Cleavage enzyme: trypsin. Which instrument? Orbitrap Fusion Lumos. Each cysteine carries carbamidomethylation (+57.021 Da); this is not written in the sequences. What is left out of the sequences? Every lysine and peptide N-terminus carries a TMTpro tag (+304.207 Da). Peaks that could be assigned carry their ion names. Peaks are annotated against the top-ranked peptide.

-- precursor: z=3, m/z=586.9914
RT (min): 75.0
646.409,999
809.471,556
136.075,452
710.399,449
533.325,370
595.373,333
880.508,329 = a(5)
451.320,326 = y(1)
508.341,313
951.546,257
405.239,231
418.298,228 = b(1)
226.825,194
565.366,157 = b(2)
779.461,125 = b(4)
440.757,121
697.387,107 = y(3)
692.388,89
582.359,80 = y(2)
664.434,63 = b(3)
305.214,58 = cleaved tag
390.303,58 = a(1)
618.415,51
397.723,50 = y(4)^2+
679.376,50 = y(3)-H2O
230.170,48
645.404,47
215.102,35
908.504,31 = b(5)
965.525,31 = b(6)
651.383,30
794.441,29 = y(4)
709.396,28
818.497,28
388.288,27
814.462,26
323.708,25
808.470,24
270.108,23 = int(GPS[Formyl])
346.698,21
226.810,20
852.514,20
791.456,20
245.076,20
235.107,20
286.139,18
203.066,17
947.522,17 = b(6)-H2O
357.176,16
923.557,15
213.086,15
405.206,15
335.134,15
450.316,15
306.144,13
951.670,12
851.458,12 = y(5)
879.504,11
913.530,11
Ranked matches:
  IFVDEGPS[Formyl]MK (good)
Chemical formula: C67[13C]14H129N13[15N]4O23S; Theoretical neutral mass: 1757.9519 Da; Matched intensity: 26%; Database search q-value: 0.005; Precursor neutral mass: 1757.952 Da; Order taken from the database: none